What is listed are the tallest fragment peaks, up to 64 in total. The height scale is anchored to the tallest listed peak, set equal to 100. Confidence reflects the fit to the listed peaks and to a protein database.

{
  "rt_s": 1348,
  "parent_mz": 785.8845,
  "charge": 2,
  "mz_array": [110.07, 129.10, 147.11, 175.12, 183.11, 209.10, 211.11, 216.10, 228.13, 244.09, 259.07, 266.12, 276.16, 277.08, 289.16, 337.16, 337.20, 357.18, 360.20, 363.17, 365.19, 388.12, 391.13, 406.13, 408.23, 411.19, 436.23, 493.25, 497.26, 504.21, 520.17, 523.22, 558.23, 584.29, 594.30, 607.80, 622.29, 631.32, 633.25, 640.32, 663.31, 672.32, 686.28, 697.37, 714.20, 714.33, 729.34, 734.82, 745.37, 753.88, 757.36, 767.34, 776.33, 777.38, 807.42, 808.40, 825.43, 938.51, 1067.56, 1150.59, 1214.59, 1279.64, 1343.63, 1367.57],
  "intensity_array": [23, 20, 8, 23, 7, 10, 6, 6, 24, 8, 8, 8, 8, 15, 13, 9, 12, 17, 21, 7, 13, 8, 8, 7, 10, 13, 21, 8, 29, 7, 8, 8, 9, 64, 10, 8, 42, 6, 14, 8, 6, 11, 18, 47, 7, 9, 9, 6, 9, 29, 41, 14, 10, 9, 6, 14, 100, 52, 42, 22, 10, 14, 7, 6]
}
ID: LNEM(ox)EIQLSHANR 99%
Mods: oxidation on M4; Formula: C64H107N21O23S; Calculated monoisotopic mass: 1569.7569 Da; Error: -1.6 ppm; Cleavages seen: 12 of 12; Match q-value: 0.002; Observed mass: 1569.754 Da; Specificity: one end was not made by the enzyme
Fragment matches:
110.07  immonium H
175.12  y1
209.10  int. HA
211.11  b2-NH3
216.10  int. NE-CO
228.13  b2
244.09  int. NE
259.07  int. EM(ox)-H2O
277.08  int. EM(ox)
289.16  y2
357.18  b3
360.20  y3
388.12  int. EM(ox)E-H2O
391.13  int. NEM(ox)
406.13  int. EM(ox)E
497.26  y4
504.21  b4
520.17  int. NEM(ox)E
584.29  y5
607.80  y10²⁺
633.25  b5
640.32  y11-CH4SO²⁺
663.31  y11-H2O²⁺
672.32  y11²⁺
697.37  y6
729.34  y12²⁺
753.88  prec-CH4SO²⁺
807.42  y7-H2O
808.40  y7-NH3
825.43  y7
938.51  y8
1067.56  y9
1150.59  y10-CH4SO
1214.59  y10
1279.64  y11-CH4SO
1343.63  y11

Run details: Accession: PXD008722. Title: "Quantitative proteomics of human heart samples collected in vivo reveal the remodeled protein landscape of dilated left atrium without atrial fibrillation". Source species: Homo sapiens. Conditions of this sample: material: right atrium biopsy; clinical group: mitral valve regurgitation; fraction: 4. The digestion used trypsin. Acquisition: HCD on Q Exactive.